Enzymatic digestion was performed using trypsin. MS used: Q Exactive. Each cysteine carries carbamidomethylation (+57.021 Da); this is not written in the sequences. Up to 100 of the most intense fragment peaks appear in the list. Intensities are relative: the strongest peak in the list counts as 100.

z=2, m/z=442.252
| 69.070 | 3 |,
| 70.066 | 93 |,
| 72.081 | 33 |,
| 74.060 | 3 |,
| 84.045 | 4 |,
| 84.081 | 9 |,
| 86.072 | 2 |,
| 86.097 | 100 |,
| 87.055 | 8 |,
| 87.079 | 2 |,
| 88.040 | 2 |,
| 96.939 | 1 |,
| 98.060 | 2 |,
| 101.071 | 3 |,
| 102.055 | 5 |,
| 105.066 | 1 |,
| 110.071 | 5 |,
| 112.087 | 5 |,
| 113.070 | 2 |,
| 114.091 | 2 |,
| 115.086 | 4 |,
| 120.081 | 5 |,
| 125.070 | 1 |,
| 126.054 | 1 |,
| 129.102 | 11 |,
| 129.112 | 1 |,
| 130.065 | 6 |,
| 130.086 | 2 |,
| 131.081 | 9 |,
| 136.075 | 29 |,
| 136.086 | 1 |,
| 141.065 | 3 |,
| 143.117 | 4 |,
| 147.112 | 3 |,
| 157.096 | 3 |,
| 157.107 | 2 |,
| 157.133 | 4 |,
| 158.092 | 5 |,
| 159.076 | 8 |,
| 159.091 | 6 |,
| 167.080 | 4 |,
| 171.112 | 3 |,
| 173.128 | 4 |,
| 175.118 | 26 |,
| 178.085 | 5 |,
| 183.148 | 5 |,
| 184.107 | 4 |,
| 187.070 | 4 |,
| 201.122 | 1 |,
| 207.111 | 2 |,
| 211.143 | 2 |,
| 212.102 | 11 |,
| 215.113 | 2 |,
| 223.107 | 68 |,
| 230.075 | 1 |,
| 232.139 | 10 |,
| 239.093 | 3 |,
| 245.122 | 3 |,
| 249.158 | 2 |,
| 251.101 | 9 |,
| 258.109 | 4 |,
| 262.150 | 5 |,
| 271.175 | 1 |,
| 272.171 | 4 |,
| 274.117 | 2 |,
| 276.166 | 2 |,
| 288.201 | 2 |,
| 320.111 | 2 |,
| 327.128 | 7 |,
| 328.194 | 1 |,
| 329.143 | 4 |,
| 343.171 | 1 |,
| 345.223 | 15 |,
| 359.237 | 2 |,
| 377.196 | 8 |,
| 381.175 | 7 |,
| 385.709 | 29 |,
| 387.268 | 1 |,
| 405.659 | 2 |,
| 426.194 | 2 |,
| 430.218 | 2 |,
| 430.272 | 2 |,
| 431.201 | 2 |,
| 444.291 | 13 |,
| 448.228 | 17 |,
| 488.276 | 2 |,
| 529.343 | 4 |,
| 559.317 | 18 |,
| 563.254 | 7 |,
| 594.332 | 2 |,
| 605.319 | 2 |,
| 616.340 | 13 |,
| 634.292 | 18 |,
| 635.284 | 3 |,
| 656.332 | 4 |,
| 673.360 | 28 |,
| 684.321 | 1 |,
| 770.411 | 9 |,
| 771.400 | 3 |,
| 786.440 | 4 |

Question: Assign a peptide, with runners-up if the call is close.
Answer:
- IPNDVLGR (confident, 99%)

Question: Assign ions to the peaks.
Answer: imm L/I 86.097, imm P 70.066, imm V 72.081, y7(2+) 385.709, y6 673.360, y1 175.118, y5 559.317, y3 345.223, y4 444.291, int(PN) 212.102, y2 232.139, y7 770.411, imm N 87.055, y7-NH3(2+) 377.196, int(PND) 327.128, a2 183.148, y1-NH3 158.092, imm R-NH3 112.087, y6-NH3 656.332, int(PN-CO) 184.107, int(LG-CO) 143.117, int(NDV) 329.143, int(LG) 171.112, b2 211.143, y1-H2O 157.107, int(PNDV) 426.194, imm D 88.040, y2-NH3 215.113, y3-NH3 328.194, imm R 129.112, int(ND) 230.075

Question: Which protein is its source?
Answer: GMP synthase [glutamine-hydrolyzing] (guaA, A0A0K2GB03), residues 481 to 488.

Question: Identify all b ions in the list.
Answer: b2.